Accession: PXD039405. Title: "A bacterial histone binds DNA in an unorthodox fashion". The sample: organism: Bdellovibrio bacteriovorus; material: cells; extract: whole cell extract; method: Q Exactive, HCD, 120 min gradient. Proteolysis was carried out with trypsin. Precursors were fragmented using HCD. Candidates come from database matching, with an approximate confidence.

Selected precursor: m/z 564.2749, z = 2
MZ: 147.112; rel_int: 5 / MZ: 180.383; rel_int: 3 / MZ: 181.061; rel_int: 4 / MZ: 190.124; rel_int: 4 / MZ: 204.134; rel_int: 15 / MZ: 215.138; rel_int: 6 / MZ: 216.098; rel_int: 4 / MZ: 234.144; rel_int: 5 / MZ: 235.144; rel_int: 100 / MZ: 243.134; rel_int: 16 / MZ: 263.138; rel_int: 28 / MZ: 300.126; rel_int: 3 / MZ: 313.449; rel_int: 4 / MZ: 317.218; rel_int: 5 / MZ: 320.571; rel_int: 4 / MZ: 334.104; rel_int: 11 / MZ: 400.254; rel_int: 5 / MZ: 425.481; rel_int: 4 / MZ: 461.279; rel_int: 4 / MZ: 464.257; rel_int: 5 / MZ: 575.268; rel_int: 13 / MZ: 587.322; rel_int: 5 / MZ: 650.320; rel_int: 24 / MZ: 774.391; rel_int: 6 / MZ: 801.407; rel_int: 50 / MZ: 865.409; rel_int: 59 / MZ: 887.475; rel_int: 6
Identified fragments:
mz,ion
147.11,y1
204.13,y2
317.22,y3
464.26,y4
650.32,y6
865.41,y8
263.14,b2
400.25,y4-64
801.41,y8-64
235.14,a2
216.10,int. SQ
334.10,int. GEM[Oxidation]
Sequence: YVSQGEM[Oxidation]IGK
Reliability: confident
Other contenders: -
PTMs: oxidation on M7
Chemical formula: C48H78N12O17S
Neutral mass: 1126.535 Da